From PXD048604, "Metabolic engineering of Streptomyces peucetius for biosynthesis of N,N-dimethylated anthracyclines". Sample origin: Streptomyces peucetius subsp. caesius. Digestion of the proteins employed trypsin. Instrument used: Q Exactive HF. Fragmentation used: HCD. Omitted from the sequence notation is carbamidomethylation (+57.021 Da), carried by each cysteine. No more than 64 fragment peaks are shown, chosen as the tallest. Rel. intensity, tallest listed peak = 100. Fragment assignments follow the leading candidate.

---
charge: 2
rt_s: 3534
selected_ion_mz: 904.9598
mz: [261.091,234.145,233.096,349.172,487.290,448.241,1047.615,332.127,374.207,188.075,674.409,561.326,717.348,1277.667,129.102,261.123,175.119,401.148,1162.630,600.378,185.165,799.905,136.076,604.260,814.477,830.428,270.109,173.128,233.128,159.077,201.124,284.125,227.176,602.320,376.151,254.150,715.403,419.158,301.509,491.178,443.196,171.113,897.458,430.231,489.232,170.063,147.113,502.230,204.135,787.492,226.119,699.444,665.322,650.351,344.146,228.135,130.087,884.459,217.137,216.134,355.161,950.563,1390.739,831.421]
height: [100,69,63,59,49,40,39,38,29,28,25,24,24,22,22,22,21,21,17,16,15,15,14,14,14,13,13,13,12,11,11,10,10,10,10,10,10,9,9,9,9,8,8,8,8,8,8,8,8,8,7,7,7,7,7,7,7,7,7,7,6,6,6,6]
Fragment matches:
147.113	y1
234.145	y2
349.172	y3
448.241	y4
561.326	y5
674.409	y6
787.492	y7
950.563	y8
1047.615	y9
1162.630	y10
1277.667	y11
1390.739	y12
261.091	b2
332.127	b3
419.158	b4
129.102	y1-H2O
130.087	y1-NH3
216.134	y2-H2O
430.231	y4-H2O
830.428	y15-H2O++
401.148	b4-H2O
233.096	a2
159.077	internal AS
173.128	internal SL-CO
201.124	internal SL
227.176	internal IL
233.128	internal PY-CO
261.123	internal PY
344.146	internal LDD
374.207	internal PYI
376.151	internal DPY
487.290	internal PYIL
489.232	internal DPYI
491.178	internal DDPY
600.378	internal PYILI
699.444	internal PYILIV
136.076	immonium Y
Shortlist:
* MEASLDDPYILIVN[Deamidated]SK - 99%
Modified residues: deamidation on N14; Elemental formula: C80H129N17O28S; Precursor error: +7.6 ppm; Matched intensity: 74%; Bond coverage: 14 of 15; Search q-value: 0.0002; Protein's organism: Streptomyces peucetius